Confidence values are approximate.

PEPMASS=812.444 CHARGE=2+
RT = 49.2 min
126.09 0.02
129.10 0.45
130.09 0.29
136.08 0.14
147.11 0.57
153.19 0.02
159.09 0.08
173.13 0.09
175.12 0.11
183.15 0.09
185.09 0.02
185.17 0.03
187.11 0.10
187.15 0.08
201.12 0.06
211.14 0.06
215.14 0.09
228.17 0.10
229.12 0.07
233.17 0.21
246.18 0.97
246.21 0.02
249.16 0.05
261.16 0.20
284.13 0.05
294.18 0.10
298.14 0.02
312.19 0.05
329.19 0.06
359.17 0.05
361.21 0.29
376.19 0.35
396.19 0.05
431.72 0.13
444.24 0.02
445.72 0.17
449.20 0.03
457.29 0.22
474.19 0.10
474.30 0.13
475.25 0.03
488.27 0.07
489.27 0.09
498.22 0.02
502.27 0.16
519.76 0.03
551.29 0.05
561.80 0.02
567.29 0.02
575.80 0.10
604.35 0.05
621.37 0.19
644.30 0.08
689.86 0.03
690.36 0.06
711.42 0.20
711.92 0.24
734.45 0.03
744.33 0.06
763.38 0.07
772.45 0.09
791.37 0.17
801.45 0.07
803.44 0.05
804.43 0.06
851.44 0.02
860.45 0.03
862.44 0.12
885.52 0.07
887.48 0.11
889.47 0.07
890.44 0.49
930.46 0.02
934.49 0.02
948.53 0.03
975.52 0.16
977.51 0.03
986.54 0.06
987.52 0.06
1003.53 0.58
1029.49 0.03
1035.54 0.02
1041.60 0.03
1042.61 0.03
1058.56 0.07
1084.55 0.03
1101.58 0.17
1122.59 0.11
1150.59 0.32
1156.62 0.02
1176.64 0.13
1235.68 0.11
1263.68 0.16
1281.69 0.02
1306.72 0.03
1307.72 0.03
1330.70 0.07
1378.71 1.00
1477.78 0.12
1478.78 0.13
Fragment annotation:
- y1, 147.11
- y2, 246.18
- y3, 361.21
- y4, 474.30
- y5, 621.37
- y6, 734.45
- y11^2, 711.42
- b3, 359.17
- b4, 474.19
- b5, 644.30
- b6, 791.37
- b6^2, 396.19
- b7, 890.44
- b7^2, 445.72
- b8, 1003.53
- b8^2, 502.27
- b9, 1150.59
- b9^2, 575.80
- b10, 1263.68
- b11, 1378.71
- b11^2, 689.86
- b12, 1477.78
- y1-18, 129.10
- y1-17, 130.09
- y2-18, 228.17
- b9-17^2, 567.29
- a6, 763.38
- a7, 862.44
- a8, 975.52
- a9, 1122.59
- a10, 1235.68
- p-18^2, 803.44
- LD-28 internal, 201.12
- LD internal, 229.12
- IF-28 internal, 233.17
- IF internal, 261.16
- FLD internal, 376.19
- IFLD internal, 489.27
- immonium K(ac)-17, 126.09
- y11^2 isotope, 711.92
- b12 isotope, 1478.78
Call: SDRDK[+42.0106]FVIFLDVK
Chance of being right: 90%
Could also be: -
Intensity explained: 72% | Backbone bonds with an ion: 11 of 12 | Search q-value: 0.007 | Stretches of unproven order: S1-D2

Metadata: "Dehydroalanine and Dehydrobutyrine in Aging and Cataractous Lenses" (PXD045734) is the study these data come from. Biological source: Homo sapiens. The protease here was trypsin. Instrument and fragmentation method: Q Exactive, HCD.